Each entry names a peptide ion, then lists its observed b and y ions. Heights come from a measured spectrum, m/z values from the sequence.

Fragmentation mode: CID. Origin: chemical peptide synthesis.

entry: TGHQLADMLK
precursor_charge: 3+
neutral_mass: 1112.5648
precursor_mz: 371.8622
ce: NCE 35
data:
- mz: 506.264
  intensity: 100
  annotation: "y4"
- mz: 296.135
  intensity: 46
  annotation: "b3"
- mz: 506.766
  intensity: 39
  annotation: "y9 2+"
- mz: 478.255
  intensity: 37
  annotation: "y8 2+"
- mz: 577.301
  intensity: 29
  annotation: "y5"
- mz: 362.175
  intensity: 19
  annotation: "b7 2+"
- mz: 260.197
  intensity: 14
  annotation: "y2"
- mz: 391.237
  intensity: 13
  annotation: "y3"
- mz: 304.661
  intensity: 12
  annotation: "b6 2+"
- mz: 269.143
  intensity: 7
  annotation: "b5 2+"
- mz: 147.113
  intensity: 5
  annotation: "y1"
- mz: 537.278
  intensity: 5
  annotation: "b5"
- mz: 159.076
  intensity: 4
  annotation: "b2"
- mz: 289.154
  intensity: 4
  annotation: "y5 2+"
- mz: 253.636
  intensity: 3
  annotation: "y4 2+"
- mz: 409.726
  intensity: 3
  annotation: "y7 2+"
- mz: 424.194
  intensity: 3
  annotation: "b4"
- mz: 427.695
  intensity: 3
  annotation: "b8 2+"
- mz: 484.237
  intensity: 3
  annotation: "b9 2+"
- mz: 130.602
  intensity: 2
  annotation: "y2 2+"
- mz: 345.696
  intensity: 2
  annotation: "y6 2+"
- mz: 608.315
  intensity: 2
  annotation: "b6"
- mz: 690.385
  intensity: 2
  annotation: "y6"
- mz: 854.383
  intensity: 2
  annotation: "b8"
- mz: 212.601
  intensity: 1
  annotation: "b4 2+"
- mz: 723.342
  intensity: 1
  annotation: "b7"

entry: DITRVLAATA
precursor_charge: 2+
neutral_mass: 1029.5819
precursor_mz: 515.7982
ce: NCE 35
data:
- mz: 471.274
  intensity: 100
  annotation: "b9 2+"
- mz: 698.420
  intensity: 49
  annotation: "b6"
- mz: 840.494
  intensity: 48
  annotation: "b8"
- mz: 769.457
  intensity: 33
  annotation: "b7"
- mz: 191.103
  intensity: 15
  annotation: "y2"
- mz: 333.177
  intensity: 13
  annotation: "y4"
- mz: 262.140
  intensity: 10
  annotation: "y3"
- mz: 420.751
  intensity: 8
  annotation: "b8 2+"
- mz: 802.478
  intensity: 7
  annotation: "y8"
- mz: 446.261
  intensity: 5
  annotation: "y5"
- mz: 585.336
  intensity: 4
  annotation: "b5"
- mz: 385.232
  intensity: 3
  annotation: "b7 2+"
- mz: 401.743
  intensity: 3
  annotation: "y8 2+"
- mz: 458.285
  intensity: 3
  annotation: "y9 2+"
- mz: 486.267
  intensity: 3
  annotation: "b4"
- mz: 229.118
  intensity: 2
  annotation: "b2"
- mz: 701.430
  intensity: 1
  annotation: "y7"

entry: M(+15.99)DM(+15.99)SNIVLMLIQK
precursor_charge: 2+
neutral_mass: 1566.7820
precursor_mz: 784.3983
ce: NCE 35
data:
- mz: 844.532
  intensity: 100
  annotation: "y7"
- mz: 745.464
  intensity: 90
  annotation: "y6"
- mz: 501.340
  intensity: 80
  annotation: "y4"
- mz: 632.380
  intensity: 66
  annotation: "y5"
- mz: 724.264
  intensity: 49
  annotation: "b6"
- mz: 388.255
  intensity: 36
  annotation: "y3"
- mz: 1067.457
  intensity: 36
  annotation: "b9"
- mz: 1180.541
  intensity: 31
  annotation: "b10"
- mz: 823.332
  intensity: 29
  annotation: "b7"
- mz: 1158.692
  intensity: 28
  annotation: "y10"
- mz: 957.617
  intensity: 27
  annotation: "y8"
- mz: 936.417
  intensity: 26
  annotation: "b8"
- mz: 1293.625
  intensity: 23
  annotation: "b11"
- mz: 1071.659
  intensity: 17
  annotation: "y9"
- mz: 275.171
  intensity: 13
  annotation: "y2"
- mz: 1305.727
  intensity: 10
  annotation: "y11"
- mz: 410.105
  intensity: 9
  annotation: "b3"
- mz: 611.180
  intensity: 9
  annotation: "b5"
- mz: 653.367
  intensity: 9
  annotation: "y11 2+"
- mz: 1421.684
  intensity: 8
  annotation: "b12"
- mz: 263.070
  intensity: 6
  annotation: "b2"
- mz: 497.137
  intensity: 4
  annotation: "b4"
- mz: 1420.754
  intensity: 4
  annotation: "y12"
- mz: 479.312
  intensity: 3
  annotation: "y8 2+"
- mz: 536.333
  intensity: 2
  annotation: "y9 2+"

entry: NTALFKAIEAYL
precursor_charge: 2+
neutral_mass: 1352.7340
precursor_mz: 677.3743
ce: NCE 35
data:
- mz: 611.827
  intensity: 100
  annotation: "b11 2+"
- mz: 1059.583
  intensity: 61
  annotation: "b10"
- mz: 530.295
  intensity: 44
  annotation: "b10 2+"
- mz: 859.504
  intensity: 42
  annotation: "b8"
- mz: 295.165
  intensity: 23
  annotation: "y2"
- mz: 495.245
  intensity: 22
  annotation: "y4"
- mz: 988.546
  intensity: 22
  annotation: "b9"
- mz: 954.529
  intensity: 15
  annotation: "y8"
- mz: 547.287
  intensity: 14
  annotation: "b5"
- mz: 400.219
  intensity: 8
  annotation: "b4"
- mz: 807.461
  intensity: 8
  annotation: "y7"
- mz: 1067.614
  intensity: 8
  annotation: "y9"
- mz: 1138.651
  intensity: 7
  annotation: "y10"
- mz: 366.202
  intensity: 6
  annotation: "y3"
- mz: 216.098
  intensity: 5
  annotation: "b2"
- mz: 287.135
  intensity: 5
  annotation: "b3"
- mz: 746.420
  intensity: 4
  annotation: "b7"
- mz: 1222.647
  intensity: 4
  annotation: "b11"
- mz: 608.329
  intensity: 3
  annotation: "y5"
- mz: 569.829
  intensity: 1
  annotation: "y10 2+"

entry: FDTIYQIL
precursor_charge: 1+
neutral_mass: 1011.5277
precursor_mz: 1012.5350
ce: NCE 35
data:
- mz: 881.440
  intensity: 100
  annotation: "b7"
- mz: 768.356
  intensity: 22
  annotation: "b6"
- mz: 750.440
  intensity: 13
  annotation: "y6"
- mz: 536.308
  intensity: 5
  annotation: "y4"
- mz: 640.298
  intensity: 4
  annotation: "b5"
- mz: 477.234
  intensity: 2
  annotation: "b4"
- mz: 649.392
  intensity: 2
  annotation: "y5"
- mz: 373.245
  intensity: 1
  annotation: "y3"

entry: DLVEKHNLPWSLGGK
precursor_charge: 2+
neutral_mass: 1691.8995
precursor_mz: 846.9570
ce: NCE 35
data:
- mz: 744.404
  intensity: 100
  annotation: "y7"
- mz: 1108.590
  intensity: 100
  annotation: "y10"
- mz: 949.510
  intensity: 66
  annotation: "b8"
- mz: 789.444
  intensity: 61
  annotation: "y14 2+"
- mz: 971.531
  intensity: 39
  annotation: "y9"
- mz: 683.367
  intensity: 21
  annotation: "y12 2+"
- mz: 732.902
  intensity: 21
  annotation: "y13 2+"
- mz: 745.394
  intensity: 21
  annotation: "b13 2+"
- mz: 618.846
  intensity: 20
  annotation: "y11 2+"
- mz: 773.904
  intensity: 18
  annotation: "b14 2+"
- mz: 857.488
  intensity: 18
  annotation: "y8"
- mz: 554.799
  intensity: 15
  annotation: "y10 2+"
- mz: 1232.642
  intensity: 15
  annotation: "b10"
- mz: 461.272
  intensity: 13
  annotation: "y5"
- mz: 716.883
  intensity: 13
  annotation: "b12 2+"
- mz: 836.426
  intensity: 13
  annotation: "b7"
- mz: 1432.758
  intensity: 13
  annotation: "b12"
- mz: 374.240
  intensity: 11
  annotation: "y4"
- mz: 457.229
  intensity: 11
  annotation: "b4"
- mz: 1236.685
  intensity: 8
  annotation: "y11"
- mz: 1319.674
  intensity: 8
  annotation: "b11"
- mz: 328.187
  intensity: 7
  annotation: "b3"
- mz: 585.324
  intensity: 7
  annotation: "b5"
- mz: 660.341
  intensity: 7
  annotation: "b11 2+"
- mz: 1365.727
  intensity: 7
  annotation: "y12"
- mz: 261.156
  intensity: 5
  annotation: "y3"
- mz: 429.248
  intensity: 5
  annotation: "y8 2+"
- mz: 616.825
  intensity: 5
  annotation: "b10 2+"
- mz: 647.351
  intensity: 5
  annotation: "y6"
- mz: 722.383
  intensity: 5
  annotation: "b6"
- mz: 1546.801
  intensity: 5
  annotation: "b14"
- mz: 523.785
  intensity: 3
  annotation: "b9 2+"
- mz: 1046.563
  intensity: 3
  annotation: "b9"
- mz: 1464.796
  intensity: 3
  annotation: "y13"
- mz: 1489.780
  intensity: 2
  annotation: "b13"

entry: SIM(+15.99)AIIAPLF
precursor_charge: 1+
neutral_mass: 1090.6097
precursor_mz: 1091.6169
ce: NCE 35
data:
- mz: 716.401
  intensity: 100
  annotation: "b7"
- mz: 926.538
  intensity: 29
  annotation: "b9"
- mz: 645.364
  intensity: 27
  annotation: "b6"
- mz: 532.280
  intensity: 13
  annotation: "b5"
- mz: 419.196
  intensity: 9
  annotation: "b4"
- mz: 813.454
  intensity: 8
  annotation: "b8"
- mz: 447.260
  intensity: 5
  annotation: "y4"
- mz: 560.344
  intensity: 5
  annotation: "y5"
- mz: 376.223
  intensity: 3
  annotation: "y3"
- mz: 1004.585
  intensity: 3
  annotation: "y9"
- mz: 348.159
  intensity: 2
  annotation: "b3"
- mz: 891.501
  intensity: 2
  annotation: "y8"
- mz: 673.428
  intensity: 1
  annotation: "y6"
- mz: 744.465
  intensity: 1
  annotation: "y7"

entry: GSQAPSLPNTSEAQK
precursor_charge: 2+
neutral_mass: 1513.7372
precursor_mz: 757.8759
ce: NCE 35
data:
- mz: 1171.595
  intensity: 100
  annotation: "y11"
- mz: 874.427
  intensity: 92
  annotation: "y8"
- mz: 586.301
  intensity: 42
  annotation: "y11 2+"
- mz: 641.325
  intensity: 31
  annotation: "b7"
- mz: 344.156
  intensity: 19
  annotation: "b4"
- mz: 621.820
  intensity: 18
  annotation: "y12 2+"
- mz: 987.511
  intensity: 8
  annotation: "y9"
- mz: 1242.632
  intensity: 8
  annotation: "y12"
- mz: 685.849
  intensity: 6
  annotation: "y13 2+"
- mz: 1074.543
  intensity: 6
  annotation: "y10"
- mz: 273.119
  intensity: 5
  annotation: "b3"
- mz: 346.208
  intensity: 3
  annotation: "y3"
- mz: 562.283
  intensity: 3
  annotation: "y5"
- mz: 1368.639
  intensity: 3
  annotation: "b14"
- mz: 441.209
  intensity: 2
  annotation: "b5"
- mz: 475.251
  intensity: 2
  annotation: "y4"
- mz: 528.241
  intensity: 2
  annotation: "b6"
- mz: 663.331
  intensity: 2
  annotation: "y6"
- mz: 953.469
  intensity: 2
  annotation: "b10"
- mz: 1169.543
  intensity: 2
  annotation: "b12"
- mz: 1240.580
  intensity: 2
  annotation: "b13"
- mz: 777.374
  intensity: 1
  annotation: "y7"
- mz: 1040.501
  intensity: 1
  annotation: "b11"

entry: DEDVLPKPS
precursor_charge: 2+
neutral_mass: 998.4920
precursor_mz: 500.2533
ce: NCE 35
data:
- mz: 428.250
  intensity: 100
  annotation: "y4"
- mz: 541.334
  intensity: 90
  annotation: "y5"
- mz: 572.256
  intensity: 67
  annotation: "b5"
- mz: 459.172
  intensity: 61
  annotation: "b4"
- mz: 447.732
  intensity: 50
  annotation: "b8 2+"
- mz: 755.430
  intensity: 32
  annotation: "y7"
- mz: 360.104
  intensity: 22
  annotation: "b3"
- mz: 640.403
  intensity: 20
  annotation: "y6"
- mz: 797.404
  intensity: 16
  annotation: "b7"
- mz: 245.077
  intensity: 14
  annotation: "b2"
- mz: 203.103
  intensity: 13
  annotation: "y2"
- mz: 399.206
  intensity: 7
  annotation: "b7 2+"
- mz: 442.740
  intensity: 6
  annotation: "y8 2+"
- mz: 669.309
  intensity: 6
  annotation: "b6"
- mz: 331.198
  intensity: 5
  annotation: "y3"
- mz: 894.457
  intensity: 4
  annotation: "b8"
- mz: 378.219
  intensity: 3
  annotation: "y7 2+"
- mz: 214.629
  intensity: 2
  annotation: "y4 2+"
- mz: 320.705
  intensity: 1
  annotation: "y6 2+"

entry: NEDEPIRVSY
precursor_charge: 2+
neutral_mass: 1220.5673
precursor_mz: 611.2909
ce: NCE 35
data:
- mz: 734.420
  intensity: 100
  annotation: "y6"
- mz: 978.489
  intensity: 51
  annotation: "y8"
- mz: 488.162
  intensity: 46
  annotation: "b4"
- mz: 520.754
  intensity: 45
  annotation: "b9 2+"
- mz: 524.283
  intensity: 34
  annotation: "y4"
- mz: 953.469
  intensity: 32
  annotation: "b8"
- mz: 244.093
  intensity: 24
  annotation: "b2"
- mz: 269.113
  intensity: 21
  annotation: "y2"
- mz: 854.400
  intensity: 20
  annotation: "b7"
- mz: 863.462
  intensity: 19
  annotation: "y7"
- mz: 1040.501
  intensity: 15
  annotation: "b9"
- mz: 359.120
  intensity: 13
  annotation: "b3"
- mz: 698.299
  intensity: 13
  annotation: "b6"
- mz: 368.182
  intensity: 8
  annotation: "y3"
- mz: 477.238
  intensity: 8
  annotation: "b8 2+"
- mz: 182.081
  intensity: 6
  annotation: "y1"
- mz: 427.704
  intensity: 4
  annotation: "b7 2+"
- mz: 585.215
  intensity: 4
  annotation: "b5"
- mz: 367.713
  intensity: 3
  annotation: "y6 2+"
- mz: 554.269
  intensity: 3
  annotation: "y9 2+"
- mz: 637.367
  intensity: 3
  annotation: "y5"

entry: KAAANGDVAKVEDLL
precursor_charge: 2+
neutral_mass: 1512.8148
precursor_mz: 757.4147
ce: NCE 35
data:
- mz: 635.325
  intensity: 100
  annotation: "b13 2+"
- mz: 691.867
  intensity: 92
  annotation: "b14 2+"
- mz: 577.812
  intensity: 47
  annotation: "b12 2+"
- mz: 798.410
  intensity: 47
  annotation: "b9"
- mz: 926.505
  intensity: 35
  annotation: "b10"
- mz: 727.373
  intensity: 33
  annotation: "b8"
- mz: 628.305
  intensity: 30
  annotation: "b7"
- mz: 1025.574
  intensity: 25
  annotation: "b11"
- mz: 886.524
  intensity: 20
  annotation: "y8"
- mz: 513.278
  intensity: 16
  annotation: "b6"
- mz: 716.419
  intensity: 16
  annotation: "y6"
- mz: 787.456
  intensity: 15
  annotation: "y7"
- mz: 693.367
  intensity: 12
  annotation: "y14 2+"
- mz: 1058.573
  intensity: 12
  annotation: "y10"
- mz: 1154.616
  intensity: 10
  annotation: "b12"
- mz: 1385.727
  intensity: 10
  annotation: "y14"
- mz: 1172.616
  intensity: 9
  annotation: "y11"
- mz: 1314.690
  intensity: 9
  annotation: "y13"
- mz: 342.214
  intensity: 8
  annotation: "b4"
- mz: 463.756
  intensity: 6
  annotation: "b10 2+"
- mz: 588.324
  intensity: 6
  annotation: "y5"
- mz: 1269.643
  intensity: 6
  annotation: "b13"
- mz: 456.257
  intensity: 5
  annotation: "b5"
- mz: 489.255
  intensity: 5
  annotation: "y4"
- mz: 1243.653
  intensity: 4
  annotation: "y12"
- mz: 245.186
  intensity: 3
  annotation: "y2"
- mz: 271.176
  intensity: 3
  annotation: "b3"
- mz: 394.232
  intensity: 3
  annotation: "y7 2+"
- mz: 622.330
  intensity: 3
  annotation: "y12 2+"
- mz: 1001.551
  intensity: 3
  annotation: "y9"
- mz: 586.812
  intensity: 2
  annotation: "y11 2+"
- mz: 657.849
  intensity: 2
  annotation: "y13 2+"
- mz: 360.213
  intensity: 1
  annotation: "y3"
- mz: 399.709
  intensity: 1
  annotation: "b9 2+"